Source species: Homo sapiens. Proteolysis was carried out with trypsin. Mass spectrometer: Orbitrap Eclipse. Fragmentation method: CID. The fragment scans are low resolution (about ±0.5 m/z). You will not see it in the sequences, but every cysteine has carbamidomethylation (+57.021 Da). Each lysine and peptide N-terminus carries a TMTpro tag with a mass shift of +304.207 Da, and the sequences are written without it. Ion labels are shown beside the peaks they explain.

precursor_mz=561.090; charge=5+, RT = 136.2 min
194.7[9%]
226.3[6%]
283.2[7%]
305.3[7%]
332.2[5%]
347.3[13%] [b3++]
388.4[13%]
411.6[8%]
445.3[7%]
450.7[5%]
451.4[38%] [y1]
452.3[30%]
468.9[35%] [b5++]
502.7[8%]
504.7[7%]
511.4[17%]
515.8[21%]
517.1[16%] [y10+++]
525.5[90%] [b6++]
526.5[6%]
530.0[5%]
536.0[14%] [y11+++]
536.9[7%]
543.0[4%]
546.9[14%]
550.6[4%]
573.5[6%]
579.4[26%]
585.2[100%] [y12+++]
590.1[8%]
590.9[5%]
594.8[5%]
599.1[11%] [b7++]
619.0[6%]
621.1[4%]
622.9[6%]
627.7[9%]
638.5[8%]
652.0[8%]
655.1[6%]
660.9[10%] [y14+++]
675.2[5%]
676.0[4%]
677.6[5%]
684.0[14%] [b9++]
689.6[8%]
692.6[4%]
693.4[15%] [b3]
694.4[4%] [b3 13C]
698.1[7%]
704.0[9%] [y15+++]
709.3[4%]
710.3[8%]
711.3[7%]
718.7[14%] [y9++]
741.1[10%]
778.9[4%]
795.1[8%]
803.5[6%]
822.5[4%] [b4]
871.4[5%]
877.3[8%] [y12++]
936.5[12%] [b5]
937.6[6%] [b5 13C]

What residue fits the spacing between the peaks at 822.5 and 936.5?
The difference is 114.0, which corresponds to asparagine (N), residue mass 114.0.

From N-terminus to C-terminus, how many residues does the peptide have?
Its length is 18 residues.

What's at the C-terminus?
Lysine, written K.

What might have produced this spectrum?
FIQENIFGICPHMTEDNK [very high]

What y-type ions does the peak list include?
y1, y9, y10, y11, y12, y14 and y15.

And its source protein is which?
Protein disulfide-isomerase A3 (PDIA3, P30101), residues 235 to 252.